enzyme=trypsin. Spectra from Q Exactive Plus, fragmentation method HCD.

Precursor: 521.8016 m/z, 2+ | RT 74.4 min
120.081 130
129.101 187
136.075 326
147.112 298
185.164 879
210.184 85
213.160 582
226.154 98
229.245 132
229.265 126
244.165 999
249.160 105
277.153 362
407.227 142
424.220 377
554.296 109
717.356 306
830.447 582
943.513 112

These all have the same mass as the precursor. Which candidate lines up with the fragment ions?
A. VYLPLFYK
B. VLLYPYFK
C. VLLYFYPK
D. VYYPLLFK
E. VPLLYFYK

C

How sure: almost certain, 99%
Annotation:
* 120.081 = imm F
* 129.101 = y1-H2O
* 136.075 = imm Y
* 147.112 = y1
* 185.164 = a2
* 213.160 = b2
* 226.154 = y2-H2O
* 244.165 = y2
* 249.160 = internal LY-CO
* 277.153 = internal LY
* 407.227 = y3
* 424.220 = internal LYF
* 554.296 = y4
* 717.356 = y5
* 830.447 = y6
* 943.513 = y7